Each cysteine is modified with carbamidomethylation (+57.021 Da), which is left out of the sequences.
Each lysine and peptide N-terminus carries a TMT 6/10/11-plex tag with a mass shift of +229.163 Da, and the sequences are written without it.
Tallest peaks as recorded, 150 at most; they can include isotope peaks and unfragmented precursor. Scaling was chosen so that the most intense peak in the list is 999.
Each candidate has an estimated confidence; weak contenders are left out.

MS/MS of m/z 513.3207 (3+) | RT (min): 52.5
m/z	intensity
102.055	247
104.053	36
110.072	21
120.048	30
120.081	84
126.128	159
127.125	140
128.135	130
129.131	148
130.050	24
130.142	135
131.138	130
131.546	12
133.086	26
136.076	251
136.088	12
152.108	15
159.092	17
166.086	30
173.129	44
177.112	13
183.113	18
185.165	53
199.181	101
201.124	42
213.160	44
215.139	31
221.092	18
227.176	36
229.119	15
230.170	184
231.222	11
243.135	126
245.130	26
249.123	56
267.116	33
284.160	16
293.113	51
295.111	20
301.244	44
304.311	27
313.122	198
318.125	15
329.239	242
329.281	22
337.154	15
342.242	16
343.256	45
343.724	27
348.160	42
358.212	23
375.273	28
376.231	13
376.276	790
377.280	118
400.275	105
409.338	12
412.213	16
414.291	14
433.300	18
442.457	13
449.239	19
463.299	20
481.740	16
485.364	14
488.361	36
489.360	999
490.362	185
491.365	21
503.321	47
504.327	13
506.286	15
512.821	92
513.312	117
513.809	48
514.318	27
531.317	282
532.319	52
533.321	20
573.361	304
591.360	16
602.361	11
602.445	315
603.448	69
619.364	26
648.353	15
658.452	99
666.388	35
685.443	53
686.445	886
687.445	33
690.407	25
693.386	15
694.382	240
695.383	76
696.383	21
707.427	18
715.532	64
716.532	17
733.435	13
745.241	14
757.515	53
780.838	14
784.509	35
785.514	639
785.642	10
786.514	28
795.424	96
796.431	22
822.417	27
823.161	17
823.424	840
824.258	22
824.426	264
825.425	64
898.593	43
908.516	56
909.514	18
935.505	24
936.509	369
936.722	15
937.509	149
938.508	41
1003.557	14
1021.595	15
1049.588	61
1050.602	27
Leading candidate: LGMYELLLK (prob. 99%)
Chemical formula: C67[13C]8H126N12[15N]2O17S; Mass error: +3.1 ppm; Share of listed intensity explained: 63%; Bond coverage: 8 of 8; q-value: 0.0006; Protein match: Inter alpha-trypsin inhibitor, heavy chain 4 (Itih4, F7EYF5); Organism: Rattus norvegicus
Fragment matches: y1 = 376.276, y2 = 489.360, y3 = 602.445, y4 = 715.532, b1 = 343.256, b2 = 400.275, b3 = 531.317, b4 = 694.382, b5 = 823.424, b6 = 936.509, b7 = 1049.588, a3 = 503.321, a4 = 666.388, a5 = 795.424, a6 = 908.516, a7 = 1021.595, LL-CO internal = 199.181, EL-CO internal = 215.139, LL internal = 227.176, EL internal = 243.135, MY-CO internal = 267.116, YE internal = 293.113, MY internal = 295.111, immonium E = 102.055, immonium M = 104.053, immonium Y = 136.076, tag ion = 230.170, reporter = 126.128, reporter = 127.125, reporter = 128.135, reporter = 129.131, reporter = 130.142, reporter = 131.138, y1+i = 377.280, y2+i = 490.362, y2+2i = 491.365, a3+i = 504.327, b3+i = 532.319, b3+2i = 533.321, y3+i = 603.448, b4+i = 695.383, b4+2i = 696.383, y4+i = 716.532, a5+i = 796.431, b5+i = 824.426, b5+2i = 825.425, a6+i = 909.514, b6+i = 937.509, b6+2i = 938.508

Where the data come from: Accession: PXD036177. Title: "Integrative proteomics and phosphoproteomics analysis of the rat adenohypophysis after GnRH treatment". Organism of origin: Rattus norvegicus. Proteins were digested with trypsin. How were the spectra acquired? On Q Exactive HF, using HCD.